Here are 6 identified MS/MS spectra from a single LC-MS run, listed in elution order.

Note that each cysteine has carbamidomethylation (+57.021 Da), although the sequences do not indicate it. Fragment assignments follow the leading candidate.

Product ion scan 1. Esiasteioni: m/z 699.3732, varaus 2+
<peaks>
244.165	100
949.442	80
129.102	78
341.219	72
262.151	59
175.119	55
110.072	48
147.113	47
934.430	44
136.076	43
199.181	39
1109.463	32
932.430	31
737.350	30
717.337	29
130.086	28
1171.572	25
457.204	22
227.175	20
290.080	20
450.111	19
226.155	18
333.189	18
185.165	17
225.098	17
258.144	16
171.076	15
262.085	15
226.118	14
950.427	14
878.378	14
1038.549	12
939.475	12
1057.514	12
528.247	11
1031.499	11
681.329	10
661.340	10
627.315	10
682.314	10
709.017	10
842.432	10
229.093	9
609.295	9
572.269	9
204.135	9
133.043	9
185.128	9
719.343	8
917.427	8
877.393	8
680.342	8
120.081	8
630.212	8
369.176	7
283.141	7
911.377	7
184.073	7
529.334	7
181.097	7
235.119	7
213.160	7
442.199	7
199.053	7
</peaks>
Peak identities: 147.113 [y1 +K] | 244.165 [y2 +P] | 842.432 [y7] | 1057.514 [y9 +NT] | 1171.572 [y10 +N] | 227.175 [b2 +IL] | 341.219 [b3 +N] | 129.102 [y1-18] | 130.086 [y1-17] | 226.155 [y2-18] | 199.181 [a2]
Proposed sequence: ILNNTENNQIPK
Confidence in the match: 90%
Elemental formula: C59H100N18O21; Precursor error: +0.6 ppm; Explained intensity: 33%; Observed mass: 1396.732 Da

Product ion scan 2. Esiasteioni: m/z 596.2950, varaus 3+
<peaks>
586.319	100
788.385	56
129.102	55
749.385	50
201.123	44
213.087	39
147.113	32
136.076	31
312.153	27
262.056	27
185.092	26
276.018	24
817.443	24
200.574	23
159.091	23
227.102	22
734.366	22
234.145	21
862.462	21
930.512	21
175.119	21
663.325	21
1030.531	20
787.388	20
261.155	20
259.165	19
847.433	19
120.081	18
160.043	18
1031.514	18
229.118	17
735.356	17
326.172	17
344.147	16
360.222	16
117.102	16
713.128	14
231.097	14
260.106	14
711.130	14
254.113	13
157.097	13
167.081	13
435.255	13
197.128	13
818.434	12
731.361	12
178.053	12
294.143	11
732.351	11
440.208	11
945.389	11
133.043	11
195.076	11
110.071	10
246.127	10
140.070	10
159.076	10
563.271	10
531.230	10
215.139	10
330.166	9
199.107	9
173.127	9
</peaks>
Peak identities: 147.113 [y1 +K] | 234.145 [y2 +S] | 563.271 [y5 +DVD] | 185.092 [b2 +SP] | 129.102 [y1-18] | 167.081 [b2-18] | 254.113 [b3-18] | 157.097 [a2]
Proposed sequence: SPSVAGEEPELKDVDSK
Confidence in the match: 90%
Elemental formula: C75H123N19O31; Precursor error: -0.0 ppm; Explained intensity: 14%; Observed mass: 1785.863 Da

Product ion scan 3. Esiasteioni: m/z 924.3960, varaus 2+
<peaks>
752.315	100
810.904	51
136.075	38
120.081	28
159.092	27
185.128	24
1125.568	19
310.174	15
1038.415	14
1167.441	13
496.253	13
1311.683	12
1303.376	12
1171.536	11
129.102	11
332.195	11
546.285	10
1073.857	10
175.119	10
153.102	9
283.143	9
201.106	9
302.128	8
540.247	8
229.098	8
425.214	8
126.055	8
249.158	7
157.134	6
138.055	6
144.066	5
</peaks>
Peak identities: 175.119 [y1 +R] | 425.214 [y3 +YS] | 540.247 [y4 +D] | 752.315 [y6 +PD] | 1038.415 [y9 +GND] | 1167.441 [y10 +E] | 185.128 [b2 +IA] | 332.195 [b3 +F] | 157.134 [a2] | 120.081 [Imm-F] | 136.075 [Imm-Y] | 159.092 [Imm-W]
Proposed sequence: IAFYWEGNDPDDYSR
Confidence in the match: 99%
Elemental formula: C84H110N20O28; Precursor error: -1.3 ppm; Explained intensity: 55%; Observed mass: 1846.777 Da

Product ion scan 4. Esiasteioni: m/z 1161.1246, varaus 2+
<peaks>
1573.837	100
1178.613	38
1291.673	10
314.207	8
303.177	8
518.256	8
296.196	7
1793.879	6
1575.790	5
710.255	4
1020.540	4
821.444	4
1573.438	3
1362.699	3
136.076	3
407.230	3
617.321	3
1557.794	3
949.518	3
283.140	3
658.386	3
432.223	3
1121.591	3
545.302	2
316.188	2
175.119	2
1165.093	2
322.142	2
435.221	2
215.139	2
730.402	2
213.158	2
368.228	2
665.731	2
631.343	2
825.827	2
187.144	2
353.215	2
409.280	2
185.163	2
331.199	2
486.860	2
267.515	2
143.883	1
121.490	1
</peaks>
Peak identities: 175.119 [y1 +R] | 303.177 [y2 +Q] | 432.223 [y3 +E] | 545.302 [y4 +I] | 658.386 [y5 +L] | 821.444 [y6 +Y] | 949.518 [y7 +Q] | 1020.540 [y8 +A] | 1121.591 [y9 +T] | 1178.613 [y10 +G] | 1573.837 [y14] | 213.158 [b2 +IV] | 314.207 [b3 +T] | 296.196 [b3-18] | 409.280 [b4-18] | 730.402 [b7-18] | 185.163 [a2] | 187.144 [int(TI-28)] | 215.139 [int(TI)] | 283.140 [int(PNA)] | 316.188 [int(TIT)] | 435.221 [int(ITGY)] | 136.076 [Imm-Y]
Proposed sequence: IVTITGYPNAIGTAQYLIEQR
Confidence in the match: 99%
Elemental formula: C105H169N27O32; Precursor error: -3.5 ppm; Explained intensity: 75%; Observed mass: 2320.235 Da

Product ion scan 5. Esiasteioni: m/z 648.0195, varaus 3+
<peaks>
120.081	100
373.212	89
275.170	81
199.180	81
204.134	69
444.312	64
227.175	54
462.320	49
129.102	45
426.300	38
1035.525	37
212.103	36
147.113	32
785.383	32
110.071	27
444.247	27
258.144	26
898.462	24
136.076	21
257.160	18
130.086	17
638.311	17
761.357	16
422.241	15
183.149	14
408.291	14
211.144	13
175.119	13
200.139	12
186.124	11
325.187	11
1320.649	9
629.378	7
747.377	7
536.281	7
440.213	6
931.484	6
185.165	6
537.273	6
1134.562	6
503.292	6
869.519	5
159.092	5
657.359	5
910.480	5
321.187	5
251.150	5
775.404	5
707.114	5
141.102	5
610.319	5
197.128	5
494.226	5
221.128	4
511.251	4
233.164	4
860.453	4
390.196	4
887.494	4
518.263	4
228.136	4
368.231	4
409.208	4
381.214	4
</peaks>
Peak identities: 147.113 [y1 +K] | 275.170 [y2 +Q] | 390.196 [y3 +D] | 537.273 [y4 +F] | 638.311 [y5 +T] | 785.383 [y6 +F] | 898.462 [y7 +L] | 1035.525 [y8 +H] | 518.263 [y8^2] | 1320.649 [y11 +DAV] | 610.319 [y16^3] | 227.175 [b2 +LL] | 129.102 [y1-18] | 130.086 [y1-17] | 257.160 [y2-18] | 258.144 [y2-17] | 199.180 [a2] | 200.139 [int(NI-28)] | 212.103 [int(PN)] | 228.136 [int(NI)] | 251.150 [int(HL)] | 325.187 [int(PNI)] | 440.213 [int(PNID)] | 511.251 [int(PNIDA)] | 110.071 [Imm-H] | 120.081 [Imm-F]
Proposed sequence: LLAPNIDAVHLFTFDQK
Confidence in the match: 99%
Elemental formula: C91H140N22O25; Precursor error: +0.3 ppm; Explained intensity: 55%; Observed mass: 1941.037 Da

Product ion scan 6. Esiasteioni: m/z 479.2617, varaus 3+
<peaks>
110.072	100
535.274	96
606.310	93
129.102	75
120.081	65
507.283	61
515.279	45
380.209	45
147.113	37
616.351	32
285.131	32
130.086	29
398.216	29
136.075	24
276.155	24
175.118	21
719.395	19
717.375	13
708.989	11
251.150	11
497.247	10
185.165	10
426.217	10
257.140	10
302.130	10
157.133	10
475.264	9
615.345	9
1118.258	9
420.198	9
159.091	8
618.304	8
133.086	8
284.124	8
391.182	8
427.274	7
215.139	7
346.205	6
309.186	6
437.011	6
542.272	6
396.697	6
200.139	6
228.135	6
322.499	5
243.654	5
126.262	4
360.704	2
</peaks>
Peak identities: 147.113 [y1 +K] | 276.155 [y2 +E] | 391.182 [y3 +D] | 618.304 [y5 +NL] | 717.375 [y6 +V] | 251.150 [b2 +HL] | 398.216 [b3 +F] | 535.274 [b4 +H] | 606.310 [b5 +A] | 719.395 [b6 +L] | 129.102 [y1-18] | 130.086 [y1-17] | 380.209 [b3-18] | 507.283 [a4] | 200.139 [int(NL-28)] | 228.135 [int(NL)] | 257.140 [int(FH-28)] | 285.131 [int(FH)] | 110.072 [Imm-H] | 120.081 [Imm-F]
Proposed sequence: HLFHALVNLDEK
Confidence in the match: 99%
Elemental formula: C66H102N18O18; Precursor error: +0.9 ppm; Explained intensity: 71%; Observed mass: 1434.763 Da

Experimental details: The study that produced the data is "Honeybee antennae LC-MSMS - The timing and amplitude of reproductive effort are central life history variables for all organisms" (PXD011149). The sample was prepared from Apis mellifera. Nurse bee antennae homogenized in liquid nitrogen, urea/thiourea/CHAPS lysis, trypsin digestion, high pH reversed-phase fractionation into 7 fractions; nano-LC-MS/MS on Q Exactive HF with EASY-nLC 1200; label-free quantification in PEAKS. The protein sample was treated with trypsin for digestion.